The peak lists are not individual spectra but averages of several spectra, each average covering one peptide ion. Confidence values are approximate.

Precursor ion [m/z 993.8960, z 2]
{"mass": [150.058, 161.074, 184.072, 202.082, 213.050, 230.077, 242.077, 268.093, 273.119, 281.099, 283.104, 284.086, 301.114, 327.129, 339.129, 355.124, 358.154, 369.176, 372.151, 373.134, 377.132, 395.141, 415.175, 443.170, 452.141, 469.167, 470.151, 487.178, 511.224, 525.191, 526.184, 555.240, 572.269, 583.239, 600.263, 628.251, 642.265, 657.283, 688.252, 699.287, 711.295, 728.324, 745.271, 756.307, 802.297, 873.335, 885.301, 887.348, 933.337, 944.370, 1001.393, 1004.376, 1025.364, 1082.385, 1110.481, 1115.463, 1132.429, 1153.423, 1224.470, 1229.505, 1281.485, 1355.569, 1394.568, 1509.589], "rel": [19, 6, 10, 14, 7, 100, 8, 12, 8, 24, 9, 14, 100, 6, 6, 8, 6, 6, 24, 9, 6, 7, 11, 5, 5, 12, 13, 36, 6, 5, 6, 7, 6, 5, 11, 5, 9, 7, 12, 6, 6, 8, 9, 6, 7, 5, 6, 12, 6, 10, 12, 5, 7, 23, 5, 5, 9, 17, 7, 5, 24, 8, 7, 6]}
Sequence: NDAADLGAA[Trimethyl]GGM[Oxidation]GGMGGMGGMM
ID confidence: 0.75
Other contenders: NDAADLGAA[Trimethyl]GGMGGM[Oxidation]GGMGGMM (prob. 0.20)
Too few site-determining ions to place the modification firmly.
Fragment ions, assuming the first:
150.058: y_1
281.099: y_2
395.141: y_4
526.184: y_5
885.301: y_10
230.077: b_2
301.114: b_3
372.151: b_4
487.178: b_5
600.263: b_6
657.283: b_7
728.324: b_8
377.132: y_4-H2O
1025.364: y_12-CH4SO
1082.385: y_13-CH4SO
213.050: b_2-NH3
283.104: b_3-H2O
284.086: b_3-NH3
355.124: b_4-NH3
469.167: b_5-H2O
470.151: b_5-NH3
583.239: b_6-NH3
711.295: b_8-NH3
202.082: a_2
273.119: a_3
572.269: a_6
373.134: int(DAAD)

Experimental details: Sample: Escherichia coli. Method used for fragmentation: HCD.